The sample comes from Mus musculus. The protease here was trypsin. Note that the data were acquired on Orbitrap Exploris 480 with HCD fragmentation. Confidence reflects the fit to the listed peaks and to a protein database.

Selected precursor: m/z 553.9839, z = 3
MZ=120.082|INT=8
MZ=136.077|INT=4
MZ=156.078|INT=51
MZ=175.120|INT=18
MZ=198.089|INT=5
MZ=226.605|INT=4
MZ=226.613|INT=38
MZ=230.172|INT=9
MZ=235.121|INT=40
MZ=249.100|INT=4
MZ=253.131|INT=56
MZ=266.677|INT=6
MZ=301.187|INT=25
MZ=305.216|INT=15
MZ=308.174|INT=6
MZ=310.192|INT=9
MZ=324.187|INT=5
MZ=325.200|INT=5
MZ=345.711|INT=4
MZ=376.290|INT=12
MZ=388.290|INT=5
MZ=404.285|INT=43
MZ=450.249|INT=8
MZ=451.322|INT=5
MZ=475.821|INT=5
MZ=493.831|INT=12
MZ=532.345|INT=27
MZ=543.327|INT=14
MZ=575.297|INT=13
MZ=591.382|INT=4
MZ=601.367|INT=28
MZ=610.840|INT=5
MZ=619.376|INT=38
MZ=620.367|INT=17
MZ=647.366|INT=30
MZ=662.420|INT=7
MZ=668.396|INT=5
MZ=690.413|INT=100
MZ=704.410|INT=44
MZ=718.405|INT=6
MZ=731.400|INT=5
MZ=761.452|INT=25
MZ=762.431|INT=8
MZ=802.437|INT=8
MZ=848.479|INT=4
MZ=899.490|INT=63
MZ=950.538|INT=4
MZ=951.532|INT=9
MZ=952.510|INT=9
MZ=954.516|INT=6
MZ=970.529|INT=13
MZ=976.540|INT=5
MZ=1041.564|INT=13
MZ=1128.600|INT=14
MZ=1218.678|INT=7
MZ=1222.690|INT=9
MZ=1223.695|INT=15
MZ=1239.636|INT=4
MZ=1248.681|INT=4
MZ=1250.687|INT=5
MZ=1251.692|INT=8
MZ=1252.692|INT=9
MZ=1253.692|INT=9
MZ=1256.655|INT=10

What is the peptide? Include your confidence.
(tmtpro)-VQSAAPARPGPAPH
Reliability: high, 99%

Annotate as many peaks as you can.
m/z 690.413: b(4)
m/z 899.490: y(9)
m/z 253.131: y(2)
m/z 156.078: y(1)
m/z 704.410: b(12)(2+)
m/z 404.285: b(1)
m/z 235.121: y(2)-H2O
m/z 619.376: b(3)
m/z 601.367: b(3)-H2O
m/z 532.345: b(2)
m/z 761.452: b(5)
m/z 620.367: b(10)(2+)
m/z 305.216: tag ion
m/z 1128.600: y(12)
m/z 543.327: b(8)(2+)
m/z 1041.564: y(11)
m/z 575.297: y(6)
m/z 970.529: y(10)
m/z 376.290: a(1)
m/z 1256.655: y(13)
m/z 1222.690: b(10)-NH3
m/z 450.249: y(9)(2+)
m/z 802.437: y(8)
m/z 662.420: a(4)
m/z 731.400: y(7)
m/z 325.200: internal PAR
m/z 1239.636: y(13)-NH3
m/z 591.382: a(3)

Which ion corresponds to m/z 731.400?
The peak at m/z 731.400 is y(7): the last 7 residues (RPGPAPH), charge 1+.

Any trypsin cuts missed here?
Zero.

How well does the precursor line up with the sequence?
Referenced to the computed m/z of 553.9799, the error is +7.3 ppm.